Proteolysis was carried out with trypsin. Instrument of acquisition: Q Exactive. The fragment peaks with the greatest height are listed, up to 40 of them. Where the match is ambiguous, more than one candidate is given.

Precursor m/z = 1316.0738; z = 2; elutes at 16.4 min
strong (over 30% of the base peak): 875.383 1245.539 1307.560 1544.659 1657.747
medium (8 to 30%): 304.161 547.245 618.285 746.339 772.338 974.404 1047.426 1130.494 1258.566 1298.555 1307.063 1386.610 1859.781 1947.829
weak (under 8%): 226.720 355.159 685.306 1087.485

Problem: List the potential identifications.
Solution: KDEPSQSSDLGNQPTGDEQAGGEER [0.99]

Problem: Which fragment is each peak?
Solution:
- 304.161: y2
- 547.245: y5
- 618.285: y6
- 746.339: y7
- 875.383: y8
- 1047.426: y10
- 1245.539: y12
- 1544.659: y15
- 1657.747: y16
- 1859.781: y18
- 685.306: b6
- 772.338: b7
- 974.404: b9
- 1087.485: b10
- 1258.566: b12
- 1386.610: b13
- 355.159: b3-H2O
- 1307.063: precursor-H2O++
- 1307.560: precursor-NH3++

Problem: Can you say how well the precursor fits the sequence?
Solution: From the calculated m/z, 1316.0737, an error of +0.1 ppm follows.

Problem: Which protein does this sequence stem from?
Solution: ATP-dependent Clp protease ATP-binding subunit ClpA (clpA, A0A2T9QAZ8), residues 144 to 168; it is shared, with other genes numbering 2.

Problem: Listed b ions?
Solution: b6, b7, b9, b10, b12 and b13.

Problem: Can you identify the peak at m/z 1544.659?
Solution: The signal at m/z 1544.659 corresponds to y15, namely the last 15 residues (GNQPTGDEQAGGEER), charge 1+.